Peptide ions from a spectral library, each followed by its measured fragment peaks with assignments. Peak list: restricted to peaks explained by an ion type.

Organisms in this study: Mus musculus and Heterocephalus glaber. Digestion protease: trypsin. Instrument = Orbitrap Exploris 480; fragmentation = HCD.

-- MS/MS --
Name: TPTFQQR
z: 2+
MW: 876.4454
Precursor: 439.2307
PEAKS
(120.0814 | 7) [immonium F]
(171.1129 | 26) [a2+]
(175.1198 | 14) [y1+]
(199.1080 | 16) [b2+]
(303.1767 | 8) [y2+]
(388.7059 | 48) [y6++]
(414.2097 | 5) [y3-NH3+]
(431.2363 | 33) [y3+]
(578.3051 | 57) [y4+]
(662.3298 | 8) [y5-NH3+]
(679.3530 | 100) [y5+]
(776.4030 | 19) [y6+]
Probability: 0.99

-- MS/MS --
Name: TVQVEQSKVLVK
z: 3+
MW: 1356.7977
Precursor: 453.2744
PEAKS
(129.1024 | 37) [y1-H2O+]
(130.0866 | 9) [y1-NH3+]
(147.1132 | 22) [y1+]
(173.1287 | 100) [a2+]
(183.1135 | 13) [b2-H2O+]
(200.1395 | 15) [internal VQ-CO]
(201.1239 | 16) [b2+]
(228.1347 | 8) [internal VQ]
(246.1813 | 9) [y2+]
(359.2662 | 5) [y3+]
(456.7773 | 7) [y8-H2O++]
(515.3245 | 18) [y9++]
(570.3468 | 23) [y10-H2O++]
(570.8400 | 36) [y10-NH3++]
(579.3475 | 5) [y10++]
(673.4609 | 11) [y6+]
(801.5208 | 7) [y7+]
(930.5620 | 21) [y8+]
Probability: 0.99

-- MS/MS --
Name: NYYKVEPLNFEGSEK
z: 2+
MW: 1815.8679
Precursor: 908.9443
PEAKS
(129.1022 | 43) [y1-H2O+]
(136.0757 | 38) [immonium Y]
(250.1183 | 61) [a2+]
(278.1144 | 59) [b2+]
(292.1678 | 34) [internal YK]
(420.2083 | 22) [y4+]
(441.1785 | 45) [b3+]
(531.2500 | 7) [y5-H2O+]
(549.2520 | 16) [y5+]
(601.3018 | 8) [internal PLNFE]
(650.3348 | 15) [b5-H2O+]
(651.3119 | 8) [b5-NH3+]
(668.3419 | 24) [b5+]
(688.8613 | 15) [y12++]
(696.3231 | 19) [y6+]
(770.3943 | 11) [y13++]
(797.3876 | 21) [b6+]
(810.3690 | 18) [y7+]
(900.4362 | 13) [parent-NH3++]
(1002.4827 | 9) [y9-H2O+]
(1020.5021 | 100) [y9+]
(1131.5387 | 20) [y10-H2O+]
(1149.5436 | 57) [y10+]
(1248.6155 | 54) [y11+]
(1376.7096 | 25) [y12+]
(1539.7595 | 10) [y13+]
Probability: 0.99

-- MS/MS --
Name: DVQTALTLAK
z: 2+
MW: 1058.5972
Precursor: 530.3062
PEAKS
(129.1023 | 9) [y1-H2O+]
(147.1126 | 12) [y1+]
(187.1095 | 100) [a2+]
(201.1233 | 10) [y2-NH3+]
(215.1034 | 16) [b2+]
(218.1503 | 16) [y2+]
(331.2335 | 9) [y3+]
(414.2536 | 21) [y8-H2O++]
(432.2824 | 27) [y4+]
(545.3639 | 11) [y5+]
(616.4041 | 23) [y6+]
(717.4498 | 36) [y7+]
(827.5037 | 7) [y8-H2O+]
(828.4780 | 22) [y8-NH3+]
(845.5128 | 22) [y8+]
Probability: 0.99

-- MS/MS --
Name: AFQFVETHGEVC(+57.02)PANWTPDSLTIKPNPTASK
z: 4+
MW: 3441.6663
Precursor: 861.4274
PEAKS
(120.0809 | 61) [immonium F]
(129.1026 | 19) [y1-H2O+]
(133.0428 | 28) [immonium C(cam)]
(159.0918 | 24) [immonium W]
(169.0983 | 13) [internal PA]
(191.1183 | 66) [a2+]
(219.1127 | 28) [b2+]
(276.1330 | 20) [internal FQ]
(283.1407 | 36) [internal PAN]
(301.1296 | 17) [internal NW]
(347.1729 | 38) [b3+]
(494.2411 | 17) [b4+]
(503.2859 | 25) [y5+]
(570.2672 | 13) [internal PANWT]
(628.8656 | 13) [y12++]
(680.0272 | 15) [y19+++]
(714.3790 | 88) [y7+]
(734.9050 | 100) [y14++]
(785.4337 | 39) [y15++]
(842.4749 | 46) [y8+]
(878.4639 | 14) [y16++]
(935.4899 | 19) [y17++]
(955.5558 | 20) [y9+]
(1019.5341 | 37) [y19++]
(1056.6044 | 35) [y10+]
(1146.5142 | 34) [b10+]
(1245.5837 | 28) [b11+]
(1405.6373 | 22) [b12+]
(1468.8044 | 74) [y14+]
(1569.8556 | 13) [y15+]
Probability: 0.99